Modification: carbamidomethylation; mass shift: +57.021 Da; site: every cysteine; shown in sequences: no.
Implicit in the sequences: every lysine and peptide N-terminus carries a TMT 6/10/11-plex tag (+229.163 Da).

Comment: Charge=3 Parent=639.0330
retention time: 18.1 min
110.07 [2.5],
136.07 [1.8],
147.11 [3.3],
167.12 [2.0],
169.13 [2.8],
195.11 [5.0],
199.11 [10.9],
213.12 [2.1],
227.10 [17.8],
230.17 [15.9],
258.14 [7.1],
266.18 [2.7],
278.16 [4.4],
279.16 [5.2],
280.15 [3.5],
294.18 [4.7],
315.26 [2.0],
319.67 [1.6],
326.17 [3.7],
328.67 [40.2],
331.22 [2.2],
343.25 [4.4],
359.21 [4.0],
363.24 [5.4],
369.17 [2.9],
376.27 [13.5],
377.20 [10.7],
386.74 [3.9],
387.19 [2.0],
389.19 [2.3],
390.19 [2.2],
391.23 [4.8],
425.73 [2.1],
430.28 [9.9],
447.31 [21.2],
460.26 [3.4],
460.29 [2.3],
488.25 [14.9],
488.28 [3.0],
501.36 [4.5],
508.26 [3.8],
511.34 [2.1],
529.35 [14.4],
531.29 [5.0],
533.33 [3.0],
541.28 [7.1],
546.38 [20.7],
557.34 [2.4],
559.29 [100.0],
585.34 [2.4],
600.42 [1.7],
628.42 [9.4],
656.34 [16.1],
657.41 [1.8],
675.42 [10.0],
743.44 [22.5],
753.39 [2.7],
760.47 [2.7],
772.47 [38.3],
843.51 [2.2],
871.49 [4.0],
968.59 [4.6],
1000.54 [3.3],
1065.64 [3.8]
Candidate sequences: {"EEAPPPPPVPEVAK": "99%"}
Calculated monoisotopic mass: 1914.0868 Da; Precursor error: -5.0 ppm; Cleavages seen: 12 of 13; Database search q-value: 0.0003
Fragment assignments: 167.12 (PP-CO internal); 195.11 (PP internal); 199.11 (PE-CO internal); 227.10 (PE internal); 230.17 (whole tag); 294.18 (PPV internal); 326.17 (VPE internal); 331.22 (a(1)); 359.21 (b(1)); 376.27 (y(1)); 386.74 (y(5) 2+); 391.23 (PPPV internal); 430.28 (y(2)-NH3); 447.31 (y(2)); 460.26 (a(2)); 488.25 (b(2)); 488.28 (PPPPV internal); 529.35 (y(3)-NH3); 531.29 (a(3)); 533.33 (y(8) 2+); 541.28 (b(3)-H2O); 546.38 (y(3)); 559.29 (b(3)); 585.34 (PPPPPV internal); 656.34 (b(4)); 657.41 (y(4)-H2O); 675.42 (y(4)); 753.39 (b(5)); 772.47 (y(5)); 968.59 (y(7)); 1065.64 (y(8))

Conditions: Proteolytic enzyme: trypsin. Peptide fragmentation: HCD.